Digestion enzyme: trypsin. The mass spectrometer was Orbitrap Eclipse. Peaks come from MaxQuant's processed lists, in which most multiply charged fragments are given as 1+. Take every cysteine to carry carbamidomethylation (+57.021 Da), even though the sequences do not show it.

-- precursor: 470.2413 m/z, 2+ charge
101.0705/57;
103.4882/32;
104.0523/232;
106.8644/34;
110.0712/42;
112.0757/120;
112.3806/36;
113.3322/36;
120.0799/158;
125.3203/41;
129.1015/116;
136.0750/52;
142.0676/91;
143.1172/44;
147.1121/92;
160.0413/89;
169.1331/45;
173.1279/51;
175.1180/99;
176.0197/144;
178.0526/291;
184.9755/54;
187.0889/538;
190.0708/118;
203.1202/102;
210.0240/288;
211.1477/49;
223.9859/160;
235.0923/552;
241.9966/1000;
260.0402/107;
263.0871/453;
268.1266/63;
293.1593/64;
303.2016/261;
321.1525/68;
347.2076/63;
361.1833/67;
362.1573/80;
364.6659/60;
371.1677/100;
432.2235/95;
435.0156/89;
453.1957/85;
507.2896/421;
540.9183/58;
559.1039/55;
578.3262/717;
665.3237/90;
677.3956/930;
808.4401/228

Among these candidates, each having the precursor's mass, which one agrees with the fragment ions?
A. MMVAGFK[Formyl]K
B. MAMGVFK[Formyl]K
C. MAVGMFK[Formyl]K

A (MMVAGFK[Formyl]K). Series b and y, matched ions: 8 for A, 3 for B and 3 for C.

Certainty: probable
Identified fragments:
104.05	Imm-M
120.08	Imm-F
129.10	y_1-H2O
147.11	y_1
235.09	a_2
263.09	b_2
303.20	y_2
361.18	internal GFK[Formyl]
362.16	b_3
432.22	internal AGFK[Formyl]
507.29	y_4
578.33	y_5
677.40	y_6
808.44	y_7